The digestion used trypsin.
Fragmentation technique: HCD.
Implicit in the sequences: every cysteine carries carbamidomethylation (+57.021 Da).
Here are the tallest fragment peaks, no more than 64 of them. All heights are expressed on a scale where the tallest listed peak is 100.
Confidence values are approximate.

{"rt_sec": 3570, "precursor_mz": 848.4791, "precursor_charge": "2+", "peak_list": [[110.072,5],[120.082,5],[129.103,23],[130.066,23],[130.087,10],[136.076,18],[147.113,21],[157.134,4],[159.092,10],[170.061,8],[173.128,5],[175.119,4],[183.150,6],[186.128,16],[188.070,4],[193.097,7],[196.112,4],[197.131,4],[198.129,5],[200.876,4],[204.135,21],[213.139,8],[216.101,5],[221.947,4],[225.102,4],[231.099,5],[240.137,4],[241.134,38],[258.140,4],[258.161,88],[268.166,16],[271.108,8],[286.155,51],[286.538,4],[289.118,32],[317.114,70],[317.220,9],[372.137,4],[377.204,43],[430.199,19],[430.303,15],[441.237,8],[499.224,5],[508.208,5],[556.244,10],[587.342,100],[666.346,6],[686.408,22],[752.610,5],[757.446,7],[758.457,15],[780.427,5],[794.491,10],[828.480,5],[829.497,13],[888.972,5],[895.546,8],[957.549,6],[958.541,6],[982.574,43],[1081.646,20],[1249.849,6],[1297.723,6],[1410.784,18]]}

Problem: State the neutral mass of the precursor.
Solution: Neutral mass: 1694.944 Da; formula: (m/z − 1.00728) × 2.

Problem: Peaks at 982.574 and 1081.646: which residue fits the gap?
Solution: Peak-to-peak difference 99.072; matches valine (V), residue mass 99.068.

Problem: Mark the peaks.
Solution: {"Imm-H": 110.072, "y1-H2O": 129.103, "y1-NH3": 130.087, "y1": 147.113, "Imm-W": 159.092, "y2": 204.135, "a2": 258.161, "b2": 286.155, "y3": 317.220, "y4": 430.303, "y8": 794.491, "y9": 895.546, "y10": 982.574, "y11": 1081.646, "y13": 1297.723, "y14": 1410.784}

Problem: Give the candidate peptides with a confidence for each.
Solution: WVLN(deam)TVSTGAHVLLGK [almost certain]

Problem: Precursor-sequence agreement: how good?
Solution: Error in ppm: +4.8 (calculated m/z 848.4751).

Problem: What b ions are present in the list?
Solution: b2.

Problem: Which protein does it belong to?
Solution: Glucokinase regulatory protein (GCKR, Q14397), residues 484 to 499.

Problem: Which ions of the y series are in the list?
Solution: y1, y2, y3, y4, y8, y9, y10, y11, y13 and y14.